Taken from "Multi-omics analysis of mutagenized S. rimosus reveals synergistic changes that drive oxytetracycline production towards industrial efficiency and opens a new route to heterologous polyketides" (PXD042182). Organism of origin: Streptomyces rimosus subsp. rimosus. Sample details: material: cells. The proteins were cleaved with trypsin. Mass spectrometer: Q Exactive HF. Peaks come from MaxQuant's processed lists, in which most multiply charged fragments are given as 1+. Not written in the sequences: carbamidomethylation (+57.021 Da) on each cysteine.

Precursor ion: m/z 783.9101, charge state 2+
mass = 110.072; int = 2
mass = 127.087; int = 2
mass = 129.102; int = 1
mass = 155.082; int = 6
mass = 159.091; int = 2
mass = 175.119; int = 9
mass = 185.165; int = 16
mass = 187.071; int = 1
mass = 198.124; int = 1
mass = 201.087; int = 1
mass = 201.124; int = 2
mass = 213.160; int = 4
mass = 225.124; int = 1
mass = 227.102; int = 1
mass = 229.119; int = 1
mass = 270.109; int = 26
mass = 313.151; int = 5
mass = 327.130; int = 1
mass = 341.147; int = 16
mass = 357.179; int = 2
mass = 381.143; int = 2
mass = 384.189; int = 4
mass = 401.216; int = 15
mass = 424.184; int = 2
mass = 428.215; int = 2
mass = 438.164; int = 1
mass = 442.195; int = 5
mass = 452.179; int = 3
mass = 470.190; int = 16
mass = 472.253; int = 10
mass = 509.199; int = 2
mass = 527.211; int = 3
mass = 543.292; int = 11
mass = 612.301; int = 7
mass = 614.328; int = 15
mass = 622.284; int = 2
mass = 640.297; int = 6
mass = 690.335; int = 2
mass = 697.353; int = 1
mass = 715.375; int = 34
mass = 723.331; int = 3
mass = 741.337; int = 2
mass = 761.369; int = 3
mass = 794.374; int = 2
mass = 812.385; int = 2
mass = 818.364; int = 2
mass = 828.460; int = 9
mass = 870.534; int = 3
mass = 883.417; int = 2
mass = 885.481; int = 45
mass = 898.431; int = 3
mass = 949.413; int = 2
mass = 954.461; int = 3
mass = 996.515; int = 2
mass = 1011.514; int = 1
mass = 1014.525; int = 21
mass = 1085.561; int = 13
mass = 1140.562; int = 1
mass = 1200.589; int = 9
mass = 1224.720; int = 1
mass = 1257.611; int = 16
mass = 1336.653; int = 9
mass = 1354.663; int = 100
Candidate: LVPGDAEGLTAAAPER 99%
Modifications: none
Theoretical neutral mass: 1565.8049 Da
Neutral mass: 1565.806 Da
Specificity: one end was not made by the enzyme
Residues the ladder does not order: L1-V2, P14-E15
Fragment ions: 175.119 is y1 +R | 401.216 is y3 +PE | 472.253 is y4 +A | 543.292 is y5 +A | 614.328 is y6 +A | 715.375 is y7 +T | 828.460 is y8 +L | 885.481 is y9 +G | 1014.525 is y10 +E | 1085.561 is y11 +A | 1200.589 is y12 +D | 1257.611 is y13 +G | 1354.663 is y14 +P | 213.160 is b2 +LV | 384.189 is y3-NH3 | 996.515 is y10-H2O | 1336.653 is y14-H2O | 185.165 is a2 | 127.087 is internal PG-CO | 155.082 is internal PG | 187.071 is internal DA | 201.087 is internal AE | 227.102 is internal PE | 270.109 is internal PGD | 341.147 is internal PGDA | 470.190 is internal PGDAE | 527.211 is internal PGDAEG